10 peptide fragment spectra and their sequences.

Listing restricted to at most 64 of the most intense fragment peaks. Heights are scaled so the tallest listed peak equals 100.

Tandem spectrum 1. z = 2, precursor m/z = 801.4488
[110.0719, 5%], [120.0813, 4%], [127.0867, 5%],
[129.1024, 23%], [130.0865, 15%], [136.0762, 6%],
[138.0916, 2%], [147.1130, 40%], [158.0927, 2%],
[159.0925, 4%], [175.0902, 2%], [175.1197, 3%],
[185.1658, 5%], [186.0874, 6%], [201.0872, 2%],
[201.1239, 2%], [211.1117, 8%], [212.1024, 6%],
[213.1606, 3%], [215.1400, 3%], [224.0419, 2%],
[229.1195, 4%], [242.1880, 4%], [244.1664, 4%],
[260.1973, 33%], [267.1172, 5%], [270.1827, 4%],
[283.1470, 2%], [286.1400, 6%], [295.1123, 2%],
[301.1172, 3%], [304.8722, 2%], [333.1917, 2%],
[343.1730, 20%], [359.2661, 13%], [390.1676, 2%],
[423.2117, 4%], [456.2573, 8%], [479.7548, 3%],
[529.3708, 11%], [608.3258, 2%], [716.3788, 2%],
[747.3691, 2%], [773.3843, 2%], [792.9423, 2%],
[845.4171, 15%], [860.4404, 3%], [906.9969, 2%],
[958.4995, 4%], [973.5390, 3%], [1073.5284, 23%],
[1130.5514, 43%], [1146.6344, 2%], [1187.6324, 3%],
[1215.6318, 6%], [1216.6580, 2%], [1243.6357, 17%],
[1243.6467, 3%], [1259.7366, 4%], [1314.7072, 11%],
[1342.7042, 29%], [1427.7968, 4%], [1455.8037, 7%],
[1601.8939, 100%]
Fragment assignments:
- y_1, 147.1130
- y_2, 260.1973
- y_3, 359.2661
- y_5, 529.3708
- y_10, 1146.6344
- y_11, 1259.7366
- b_3, 343.1730
- b_4, 456.2573
- b_6, 716.3788
- b_7, 845.4171
- b_7^2+, 423.2117
- b_8, 958.4995
- b_8^2+, 479.7548
- b_9, 1073.5284
- b_10, 1130.5514
- b_11, 1243.6357
- b_12, 1342.7042
- y_1-18, 129.1024
- y_1-17, 130.0865
- y_2-18, 242.1880
- a_11, 1215.6318
- a_12, 1314.7072
- precursor-17^2+, 792.9423
- precursor, 1601.8939
- internal IV-28, 185.1658
- internal DL-28, 201.1239
- internal IV, 213.1606
- internal DL, 229.1195
- internal GIV, 270.1827
- internal IDG, 286.1400
- internal PYE, 390.1676
- Imm-Y, 136.0762
Candidates, best first:
  RADLPYEIDGIVIK [0.99]
Precursor error: +0.4 ppm
Share of listed intensity explained: 81%
Protein: DNA ligase (ligA, O31498)
Protein's organism: Bacillus subtilis
Precursor neutral mass: 1600.883 Da

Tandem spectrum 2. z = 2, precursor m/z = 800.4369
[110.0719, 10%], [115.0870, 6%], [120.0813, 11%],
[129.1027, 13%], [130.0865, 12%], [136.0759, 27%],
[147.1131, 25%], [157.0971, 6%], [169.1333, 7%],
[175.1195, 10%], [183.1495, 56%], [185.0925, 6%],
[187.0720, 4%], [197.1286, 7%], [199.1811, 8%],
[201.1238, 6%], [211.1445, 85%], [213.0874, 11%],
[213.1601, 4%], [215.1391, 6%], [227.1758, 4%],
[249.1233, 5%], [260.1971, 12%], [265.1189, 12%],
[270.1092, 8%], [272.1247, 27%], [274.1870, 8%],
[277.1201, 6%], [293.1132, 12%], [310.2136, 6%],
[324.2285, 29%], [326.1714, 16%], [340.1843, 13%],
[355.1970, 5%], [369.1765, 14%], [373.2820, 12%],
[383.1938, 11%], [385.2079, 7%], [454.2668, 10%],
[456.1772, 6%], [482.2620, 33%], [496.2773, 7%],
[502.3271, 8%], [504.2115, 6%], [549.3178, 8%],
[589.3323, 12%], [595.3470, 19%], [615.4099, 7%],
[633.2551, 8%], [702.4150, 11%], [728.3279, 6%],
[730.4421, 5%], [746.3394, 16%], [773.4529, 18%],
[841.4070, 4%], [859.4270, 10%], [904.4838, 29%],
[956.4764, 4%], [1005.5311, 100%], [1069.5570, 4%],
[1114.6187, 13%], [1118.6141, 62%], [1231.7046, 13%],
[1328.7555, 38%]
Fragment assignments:
- y_1, 147.1131
- y_2, 260.1971
- y_3, 373.2820
- y_4, 502.3271
- y_5, 615.4099
- y_6, 730.4421
- y_7, 904.4838
- y_8, 1005.5311
- y_9, 1118.6141
- y_10, 1231.7046
- y_11, 1328.7555
- b_2, 157.0971
- b_3, 272.1247
- b_4, 369.1765
- b_5, 482.2620
- b_6, 595.3470
- y_1-17, 130.0865
- a_2, 129.1027
- a_5, 454.2668
- internal PL-28, 183.1495
- internal DP-28, 185.0925
- internal IT-18, 197.1286
- internal LI-28, 199.1811
- internal PL, 211.1445
- internal DP, 213.0874
- internal IT, 215.1391
- internal LI, 227.1758
- internal GDP, 270.1092
- internal PLI, 324.2285
- internal DPL, 326.1714
- internal GDPL, 383.1938
- internal ITC[+71.0371]D, 504.2115
Candidates, best first:
  VGDPLITC[+71.0371]DLELIK [0.90]
Protein: Phosphotransferase enzyme IIA component PtsA (ptsA, P50829)
Protein's organism: Bacillus subtilis
Precursor neutral mass: 1598.859 Da

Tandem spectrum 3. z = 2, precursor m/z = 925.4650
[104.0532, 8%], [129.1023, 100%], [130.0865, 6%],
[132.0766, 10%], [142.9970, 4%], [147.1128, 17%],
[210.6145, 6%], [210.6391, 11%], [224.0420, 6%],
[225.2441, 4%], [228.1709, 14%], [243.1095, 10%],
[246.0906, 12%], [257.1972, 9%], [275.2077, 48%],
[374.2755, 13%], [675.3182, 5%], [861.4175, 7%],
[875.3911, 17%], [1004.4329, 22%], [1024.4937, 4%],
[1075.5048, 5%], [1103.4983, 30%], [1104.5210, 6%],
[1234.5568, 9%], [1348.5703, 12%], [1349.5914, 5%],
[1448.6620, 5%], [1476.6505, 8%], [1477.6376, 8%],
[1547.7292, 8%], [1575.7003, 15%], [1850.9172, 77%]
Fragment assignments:
- y_1, 147.1128
- y_2, 275.2077
- y_3, 374.2755
- b_5, 675.3182
- b_7, 875.3911
- b_8, 1004.4329
- b_9, 1103.4983
- b_10, 1234.5568
- b_11, 1348.5703
- b_12, 1476.6505
- b_13, 1575.7003
- y_1-18, 129.1023
- y_1-17, 130.0865
- y_2-18, 257.1972
- y_13-18, 1547.7292
- a_12, 1448.6620
- internal VK, 228.1709
- internal NQ, 243.1095
- internal MN, 246.0906
- Imm-M, 104.0532
Candidates, best first:
  RQENFAEEVMNQVKK [0.99]
Precursor error: +0.1 ppm
Share of listed intensity explained: 71%
Protein: Elongation factor Ts (tsf, P80700)
Protein's organism: Bacillus subtilis
Precursor neutral mass: 1848.915 Da

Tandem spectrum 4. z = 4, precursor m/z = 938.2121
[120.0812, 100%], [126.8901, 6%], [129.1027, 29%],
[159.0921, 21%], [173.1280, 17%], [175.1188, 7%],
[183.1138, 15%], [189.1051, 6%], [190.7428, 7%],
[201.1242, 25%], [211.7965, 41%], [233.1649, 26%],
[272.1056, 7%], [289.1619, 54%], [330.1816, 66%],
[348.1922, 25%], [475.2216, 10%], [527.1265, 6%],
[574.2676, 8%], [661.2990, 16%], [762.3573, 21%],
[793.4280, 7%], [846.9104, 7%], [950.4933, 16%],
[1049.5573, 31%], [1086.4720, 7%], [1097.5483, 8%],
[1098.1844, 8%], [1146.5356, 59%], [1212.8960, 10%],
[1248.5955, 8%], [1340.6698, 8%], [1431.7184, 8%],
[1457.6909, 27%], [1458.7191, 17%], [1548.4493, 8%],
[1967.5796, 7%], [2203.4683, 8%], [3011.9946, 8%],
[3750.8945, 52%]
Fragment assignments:
- y_1, 175.1188
- y_2, 289.1619
- y_4, 475.2216
- y_5, 661.2990
- y_6, 762.3573
- y_9, 1146.5356
- y_32^3+, 1212.8960
- b_2, 201.1242
- b_3, 348.1922
- b_2-18, 183.1138
- b_3-18, 330.1816
- a_2, 173.1280
- internal PC[+71.0371], 272.1056
- Imm-F, 120.0812
- Imm-W, 159.0921
Candidates, best first:
  ISFISFSSAMHSVIAIDENDKPLTPC[+71.0371]ITWADNR [0.90]
Protein: Gluconokinase (gntK, P12011)
Protein's organism: Bacillus subtilis
Precursor neutral mass: 3748.819 Da

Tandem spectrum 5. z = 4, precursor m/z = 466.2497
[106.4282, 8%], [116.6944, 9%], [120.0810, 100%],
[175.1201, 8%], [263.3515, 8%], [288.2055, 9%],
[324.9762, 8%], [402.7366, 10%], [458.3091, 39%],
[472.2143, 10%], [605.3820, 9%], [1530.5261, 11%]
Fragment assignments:
- y_1, 175.1201
- y_2, 288.2055
- y_4, 458.3091
- y_5, 605.3820
- b_4, 472.2143
- Imm-F, 120.0810
Candidates, best first:
  DRAEASNETIGLFGLLR [0.90]
Precursor error: +0.2 ppm
Share of listed intensity explained: 76%
Protein: Uncharacterized protein YjlC (yjlC, O34633)
Protein's organism: Bacillus subtilis
Precursor neutral mass: 1860.970 Da

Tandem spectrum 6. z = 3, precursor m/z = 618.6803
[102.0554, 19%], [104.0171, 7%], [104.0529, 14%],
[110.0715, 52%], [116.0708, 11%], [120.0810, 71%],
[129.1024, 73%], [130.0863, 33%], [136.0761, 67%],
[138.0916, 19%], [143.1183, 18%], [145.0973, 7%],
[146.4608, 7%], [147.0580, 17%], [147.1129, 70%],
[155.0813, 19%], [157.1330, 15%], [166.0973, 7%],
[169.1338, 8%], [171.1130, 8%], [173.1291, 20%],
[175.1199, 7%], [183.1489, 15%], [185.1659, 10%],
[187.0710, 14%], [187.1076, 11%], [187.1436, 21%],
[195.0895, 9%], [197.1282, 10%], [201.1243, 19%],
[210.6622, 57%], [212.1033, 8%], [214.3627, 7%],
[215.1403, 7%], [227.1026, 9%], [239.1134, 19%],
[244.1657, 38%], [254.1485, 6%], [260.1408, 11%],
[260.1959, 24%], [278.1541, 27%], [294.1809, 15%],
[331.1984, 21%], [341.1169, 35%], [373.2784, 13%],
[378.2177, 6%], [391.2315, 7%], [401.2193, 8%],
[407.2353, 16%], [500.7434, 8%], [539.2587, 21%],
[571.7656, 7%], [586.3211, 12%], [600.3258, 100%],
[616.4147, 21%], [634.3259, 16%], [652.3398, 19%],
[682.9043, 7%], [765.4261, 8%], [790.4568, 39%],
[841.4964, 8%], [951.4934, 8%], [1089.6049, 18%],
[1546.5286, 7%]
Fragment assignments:
- y_1, 147.1129
- y_5, 616.4147
- y_6, 790.4568
- y_9, 1089.6049
- b_2, 239.1134
- b_5, 539.2587
- b_6, 652.3398
- b_7, 765.4261
- b_9, 951.4934
- y_1-18, 129.1024
- y_1-17, 130.0863
- b_6-18, 634.3259
- Imm-E, 102.0554
- Imm-H, 110.0715
Candidates, best first:
  HTAQTLIGEIC[+71.0371]TVLRK [0.90]
Protein: Uncharacterized oxidoreductase YkpB (ykpB, O31717)
Protein's organism: Bacillus subtilis
Precursor neutral mass: 1853.019 Da

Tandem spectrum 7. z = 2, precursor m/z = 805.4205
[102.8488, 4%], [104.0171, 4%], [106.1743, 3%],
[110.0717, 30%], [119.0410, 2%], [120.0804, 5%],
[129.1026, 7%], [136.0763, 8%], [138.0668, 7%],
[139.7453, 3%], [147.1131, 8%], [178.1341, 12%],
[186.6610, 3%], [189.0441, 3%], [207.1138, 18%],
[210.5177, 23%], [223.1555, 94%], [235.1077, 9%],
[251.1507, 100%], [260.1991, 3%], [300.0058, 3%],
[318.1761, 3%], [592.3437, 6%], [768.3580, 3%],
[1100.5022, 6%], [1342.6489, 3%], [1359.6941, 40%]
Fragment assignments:
- y_1, 147.1131
- y_2, 260.1991
- y_5, 592.3437
- y_12, 1359.6941
- b_2, 251.1507
- y_1-18, 129.1026
- a_2, 223.1555
- Imm-H, 110.0717
- Imm-F, 120.0804
Candidates, best first:
  HLPAQDEQVFNAIK [0.90]
Precursor error: +0.3 ppm
Share of listed intensity explained: 72%
Protein: Serine hydroxymethyltransferase (glyA, P39148)
Protein's organism: Bacillus subtilis
Precursor neutral mass: 1608.826 Da

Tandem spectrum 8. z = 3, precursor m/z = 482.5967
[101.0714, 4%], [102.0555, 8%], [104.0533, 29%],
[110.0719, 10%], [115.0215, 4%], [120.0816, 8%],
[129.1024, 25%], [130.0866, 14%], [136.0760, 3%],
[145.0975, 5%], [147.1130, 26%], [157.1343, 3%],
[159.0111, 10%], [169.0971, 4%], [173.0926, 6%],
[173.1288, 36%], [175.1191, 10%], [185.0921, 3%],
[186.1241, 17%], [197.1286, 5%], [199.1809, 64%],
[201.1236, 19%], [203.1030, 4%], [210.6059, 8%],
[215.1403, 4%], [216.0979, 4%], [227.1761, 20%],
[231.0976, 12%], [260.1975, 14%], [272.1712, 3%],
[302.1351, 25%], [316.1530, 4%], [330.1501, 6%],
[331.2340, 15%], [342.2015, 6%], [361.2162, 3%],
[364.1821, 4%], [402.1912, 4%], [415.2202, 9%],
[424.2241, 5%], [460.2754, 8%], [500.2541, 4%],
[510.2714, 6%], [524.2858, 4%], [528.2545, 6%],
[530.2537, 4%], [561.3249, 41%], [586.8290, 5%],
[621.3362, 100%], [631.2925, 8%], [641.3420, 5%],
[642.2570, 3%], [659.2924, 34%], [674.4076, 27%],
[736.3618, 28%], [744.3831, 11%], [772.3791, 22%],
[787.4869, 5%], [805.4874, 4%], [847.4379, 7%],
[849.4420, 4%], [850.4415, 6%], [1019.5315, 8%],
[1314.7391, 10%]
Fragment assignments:
- y_1, 147.1130
- y_2, 260.1975
- y_3, 331.2340
- y_4, 460.2754
- y_5, 561.3249
- y_6, 674.4076
- y_7, 787.4869
- y_11, 1314.7391
- b_3, 402.1912
- b_4, 530.2537
- b_5, 659.2924
- b_5^2+, 330.1501
- b_6, 772.3791
- y_1-18, 129.1024
- y_1-17, 130.0866
- a_6, 744.3831
- internal TEA, 302.1351
- internal ITEA, 415.2202
- internal NRQE, 528.2545
- Imm-Q, 101.0714
- Imm-E, 102.0555
- Imm-M, 104.0533
Candidates, best first:
  MNRQELITEALK [0.99]
Precursor error: -1.7 ppm
Share of listed intensity explained: 42%
Precursor neutral mass: 1444.768 Da

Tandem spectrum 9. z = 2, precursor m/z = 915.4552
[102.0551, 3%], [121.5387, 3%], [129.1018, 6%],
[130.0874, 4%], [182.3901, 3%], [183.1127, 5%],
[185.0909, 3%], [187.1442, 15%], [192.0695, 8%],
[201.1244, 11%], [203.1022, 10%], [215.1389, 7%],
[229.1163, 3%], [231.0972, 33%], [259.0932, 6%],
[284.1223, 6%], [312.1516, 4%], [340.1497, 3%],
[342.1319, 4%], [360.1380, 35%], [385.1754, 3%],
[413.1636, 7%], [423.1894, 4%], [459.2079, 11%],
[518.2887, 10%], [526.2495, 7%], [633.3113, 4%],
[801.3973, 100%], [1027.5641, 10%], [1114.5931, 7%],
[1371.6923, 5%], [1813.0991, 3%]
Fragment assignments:
- y_4, 518.2887
- y_5, 633.3113
- y_7, 801.3973
- y_9, 1027.5641
- y_10, 1114.5931
- y_12, 1371.6923
- b_2, 231.0972
- b_3, 360.1380
- b_4, 459.2079
- y_1-18, 129.1018
- y_1-17, 130.0874
- b_3-18, 342.1319
- a_2, 203.1022
- internal SL-18, 183.1127
- internal SL, 201.1244
- internal EV, 229.1163
- internal EE, 259.0932
- internal PAD, 284.1223
- internal PADE, 413.1636
- internal PADEL, 526.2495
- Imm-E, 102.0551
Candidates, best first:
  TEEVEQSLIPADELEK [0.99]
Precursor error: +0.9 ppm
Share of listed intensity explained: 83%
Protein: Nuclease SbcCD subunit C (sbcC, O06714)
Protein's organism: Bacillus subtilis
Precursor neutral mass: 1828.896 Da

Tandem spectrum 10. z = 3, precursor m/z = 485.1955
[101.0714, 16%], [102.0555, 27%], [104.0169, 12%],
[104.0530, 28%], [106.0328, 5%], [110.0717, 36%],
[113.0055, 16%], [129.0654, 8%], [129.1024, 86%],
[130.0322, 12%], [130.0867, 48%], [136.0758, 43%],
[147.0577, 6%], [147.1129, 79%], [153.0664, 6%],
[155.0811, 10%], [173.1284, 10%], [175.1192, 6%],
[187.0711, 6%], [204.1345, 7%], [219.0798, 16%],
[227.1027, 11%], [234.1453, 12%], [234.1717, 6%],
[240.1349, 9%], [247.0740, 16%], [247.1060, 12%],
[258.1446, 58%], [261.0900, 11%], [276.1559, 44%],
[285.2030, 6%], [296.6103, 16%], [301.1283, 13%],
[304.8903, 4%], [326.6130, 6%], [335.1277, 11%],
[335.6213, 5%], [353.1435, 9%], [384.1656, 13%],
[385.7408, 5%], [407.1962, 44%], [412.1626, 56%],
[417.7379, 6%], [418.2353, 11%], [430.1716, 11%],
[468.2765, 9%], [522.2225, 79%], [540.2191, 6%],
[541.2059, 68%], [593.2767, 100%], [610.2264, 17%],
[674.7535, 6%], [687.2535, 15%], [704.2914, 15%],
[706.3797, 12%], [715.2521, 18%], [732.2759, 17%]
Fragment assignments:
- y_1, 147.1129
- y_2, 276.1559
- y_3, 407.1962
- y_4, 522.2225
- b_3, 430.1716
- y_1-18, 129.1024
- y_1-17, 130.0867
- y_2-18, 258.1446
- y_6-17, 704.2914
- b_3-18, 412.1626
- b_4-18, 541.2059
- b_5-18, 715.2521
- a_1, 102.0555
- internal AD, 187.0711
- internal DM-28, 219.0798
- internal DM, 247.0740
- internal ME, 261.0900
- internal YH, 301.1283
- Imm-Q, 101.0714
- Imm-M, 104.0530
- Imm-H, 110.0717
- Imm-Y, 136.0758
Candidates, best first:
  EYHEC[+71.0371]QADMEK [0.90]
Protein: Phage shock protein A homolog (ydjF, P54617)
Protein's organism: Bacillus subtilis
Precursor neutral mass: 1452.565 Da

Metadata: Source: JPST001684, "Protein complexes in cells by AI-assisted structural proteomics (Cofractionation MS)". Sample origin: Bacillus subtilis subsp. subtilis str. 168. Protease: trypsin. Recorded on Q Exactive.